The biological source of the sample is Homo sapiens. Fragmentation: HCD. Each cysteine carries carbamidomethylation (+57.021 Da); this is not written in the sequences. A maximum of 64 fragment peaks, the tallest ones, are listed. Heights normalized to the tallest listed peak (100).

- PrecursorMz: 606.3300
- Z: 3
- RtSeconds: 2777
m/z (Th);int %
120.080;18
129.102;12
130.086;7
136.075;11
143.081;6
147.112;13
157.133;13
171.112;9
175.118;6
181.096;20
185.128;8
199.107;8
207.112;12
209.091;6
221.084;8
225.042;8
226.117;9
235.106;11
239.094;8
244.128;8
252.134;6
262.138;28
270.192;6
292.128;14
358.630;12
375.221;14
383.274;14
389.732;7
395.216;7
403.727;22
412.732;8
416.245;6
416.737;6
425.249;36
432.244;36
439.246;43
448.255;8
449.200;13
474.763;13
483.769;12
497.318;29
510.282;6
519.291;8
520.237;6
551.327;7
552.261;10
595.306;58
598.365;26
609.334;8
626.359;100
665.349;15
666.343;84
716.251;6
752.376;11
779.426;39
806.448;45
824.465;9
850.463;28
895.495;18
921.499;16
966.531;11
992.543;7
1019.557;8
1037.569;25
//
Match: RIINEPTAAAIAYGLDK with an M+1 precursor
ID confidence: probable, 90%
Modified residues: none | Formula: C81H134N22O25 | Calculated mass: 1814.9890 Da | Share of listed intensity explained: 82% | Bonds covered: 14 of 16 | Order taken from the database: R1-I2, P6-T7
Matched peaks: y1-H2O+ (129.102), y1-NH3+ (130.086), Imm-Y (136.075), internal-AA (143.081), y1+ (147.112), internal-AI-CO (157.133), internal-GL (171.112), internal-PT-H2O (181.096), internal-AI (185.128), internal-PT (199.107), internal-AY-CO (207.112), internal-AY (235.106), y2-H2O+ (244.128), y2+ (262.138), b2+ (270.192), internal-AYG (292.128), y3+ (375.221), b3+ (383.274), b7-H2O++ (403.727), b7++ (412.732), y4+ (432.244), b8-H2O++ (439.246), b8++ (448.255), internal-YGLD (449.200), b9-H2O++ (474.763), b9++ (483.769), b4+ (497.318), b10-H2O++ (510.282), b10++ (519.291), y5+ (595.306), a5+ (598.365), b5-NH3+ (609.334), b5+ (626.359), y6+ (666.343), y7+ (779.426), b7-H2O+ (806.448), b7+ (824.465), y8+ (850.463), b8+ (895.495), y9+ (921.499), b9+ (966.531), y10+ (992.543), b10-H2O+ (1019.557), b10+ (1037.569)